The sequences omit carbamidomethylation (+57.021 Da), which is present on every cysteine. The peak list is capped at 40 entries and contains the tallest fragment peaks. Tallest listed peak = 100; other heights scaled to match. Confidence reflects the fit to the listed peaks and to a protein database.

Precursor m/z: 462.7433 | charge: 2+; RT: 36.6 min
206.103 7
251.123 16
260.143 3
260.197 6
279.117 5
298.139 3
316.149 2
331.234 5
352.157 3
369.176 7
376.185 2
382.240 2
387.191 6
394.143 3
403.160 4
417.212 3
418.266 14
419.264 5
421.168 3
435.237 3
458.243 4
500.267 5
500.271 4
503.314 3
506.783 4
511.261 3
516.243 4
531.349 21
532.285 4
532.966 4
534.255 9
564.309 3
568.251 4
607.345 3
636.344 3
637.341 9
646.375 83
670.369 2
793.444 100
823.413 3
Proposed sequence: MFDISALK
Confidence: confident, 99%
Not ruled out: none in contention
Precursor error: -7.1 ppm
Protein: Transcription termination factor Rho (rho, A0A444W5M3)
Observed mass: 923.472 Da
Residues whose order the peaks leave open: L7-K8
Peaks accounted for: a2+ at 251.12 | y2+ at 260.20 | b2+ at 279.12 | int(DIS-H2O) at 298.14 | int(DIS) at 316.15 | y3+ at 331.23 | int(FDI) at 376.19 | b3+ at 394.14 | y4+ at 418.27 | y5+ at 531.35 | y6+ at 646.38 | y7+ at 793.44

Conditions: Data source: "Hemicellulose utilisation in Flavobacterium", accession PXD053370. This sample is of Flavobacterium sp. F52 origin. Whole-cell proteomics of Flavobacterium strains grown on xyloglucan versus glucose as sole carbon source to identify the machinery for xyloglucan utilisation. Triplicate cultures were compared by label-free quantification, revealing an induced polysaccharide utilisation locus (XyGUL). Sample conditions: material: whole cells; medium: minimal A medium with glucose. For digestion, trypsin was used. Run on Orbitrap Fusion.